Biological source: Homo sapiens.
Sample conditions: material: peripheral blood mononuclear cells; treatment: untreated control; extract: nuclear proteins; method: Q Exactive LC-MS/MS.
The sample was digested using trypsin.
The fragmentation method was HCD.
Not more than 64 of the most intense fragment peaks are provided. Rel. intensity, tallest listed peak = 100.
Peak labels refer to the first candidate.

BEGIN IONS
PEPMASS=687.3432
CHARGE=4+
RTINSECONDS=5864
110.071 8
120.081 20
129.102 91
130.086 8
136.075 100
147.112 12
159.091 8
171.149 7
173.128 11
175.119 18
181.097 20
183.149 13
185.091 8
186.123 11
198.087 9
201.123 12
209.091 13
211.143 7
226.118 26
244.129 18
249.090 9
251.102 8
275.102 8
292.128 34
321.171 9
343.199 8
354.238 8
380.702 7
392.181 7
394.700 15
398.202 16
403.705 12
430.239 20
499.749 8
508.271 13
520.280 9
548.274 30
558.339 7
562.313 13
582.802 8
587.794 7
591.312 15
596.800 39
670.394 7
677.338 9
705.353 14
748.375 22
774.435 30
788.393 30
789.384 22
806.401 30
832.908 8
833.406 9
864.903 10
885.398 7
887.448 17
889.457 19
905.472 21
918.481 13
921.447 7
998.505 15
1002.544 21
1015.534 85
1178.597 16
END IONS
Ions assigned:
147.11  y1
562.31  y4
677.34  y5
748.38  y6
918.48  y8
1015.53  y9
508.27  y9^2
1178.60  y10
864.90  y16^2
921.45  y17^2
244.13  b2
520.28  b4
591.31  b5
705.35  b6
806.40  b7
403.71  b7^2
905.47  b8
129.10  y1-18
130.09  y1-17
998.51  y9-17
832.91  y16-64^2
226.12  b2-18
788.39  b7-18
394.70  b7-18^2
173.13  internal TV-28
201.12  internal TV
249.09  internal TM[Oxidation]
392.18  internal DLY
136.08  Y immonium
833.41  y16-64^2 iso1
Top hit: KDLYANTVLSGGTTM[Oxidation]YPGIADRMQK (prob. 0.99)
Theoretical neutral mass: 2745.3466 Da
Mass error: -1.1 ppm
Explained intensity: 58%
Bond coverage: 14 of 24